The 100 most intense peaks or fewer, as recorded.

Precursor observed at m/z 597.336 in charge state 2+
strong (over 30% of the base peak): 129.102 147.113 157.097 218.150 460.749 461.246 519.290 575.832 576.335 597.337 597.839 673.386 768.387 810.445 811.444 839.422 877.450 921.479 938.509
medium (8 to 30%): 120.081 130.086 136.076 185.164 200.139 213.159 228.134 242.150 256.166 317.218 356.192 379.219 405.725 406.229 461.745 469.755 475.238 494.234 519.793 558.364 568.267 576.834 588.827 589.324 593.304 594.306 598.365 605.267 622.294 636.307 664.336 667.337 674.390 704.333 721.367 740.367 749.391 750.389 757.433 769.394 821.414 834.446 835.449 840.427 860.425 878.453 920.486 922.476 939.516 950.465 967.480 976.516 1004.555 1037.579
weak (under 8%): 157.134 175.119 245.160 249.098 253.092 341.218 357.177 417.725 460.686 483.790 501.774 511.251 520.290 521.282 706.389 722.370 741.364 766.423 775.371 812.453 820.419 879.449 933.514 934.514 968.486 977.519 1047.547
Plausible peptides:
- (carb)-LVQHDLQVAK: 99%
Mods: carbamylation on the N-terminus
Protein: Coiled-coil domain-containing protein 50 (CCDC50, Q8IVM0)
Protein's organism: Homo sapiens
Neutral mass: 1192.657 Da
Stretches of unproven order: none
Fragment matches:
129.102 → a1
130.086 → y1-NH3
147.113 → y1
157.097 → b1
200.139 → y2-H2O
218.150 → y2
228.134 → int VQ
242.150 → int LQ
253.092 → int HD
256.166 → b2
317.218 → y3
341.218 → int LQV
357.177 → int DLQ
405.725 → y7++
406.229 → y7++ 13C
460.749 → y8-H2O++
461.246 → y8-NH3++
461.745 → y8-NH3++ 13C
469.755 → y8++
494.234 → int QHDL
519.290 → y9++
519.793 → y9++ 13C
520.290 → y9++ 13C2
521.282 → b4
558.364 → y5
588.827 → precursor-NH3++
589.324 → precursor-NH3++ 13C
597.337 → precursor++
597.839 → precursor++ 13C
636.307 → b5
673.386 → y6
674.390 → y6 13C
749.391 → b6
750.389 → b6 13C
810.445 → y7
811.444 → y7 13C
812.453 → y7 13C2
860.425 → b7-NH3
877.450 → b7
878.453 → b7 13C
879.449 → b7 13C2
920.486 → y8-H2O
921.479 → y8-NH3
922.476 → y8-NH3 13C
938.509 → y8
939.516 → y8 13C
976.516 → b8
977.519 → b8 13C
1037.579 → y9
1047.547 → b9

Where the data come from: The sample was taken from Homo sapiens. Experimental condition: run type: fraction series; strain: HEK293; material: cells; fraction: 08. The proteins had been digested by trypsin. Fragmented by HCD.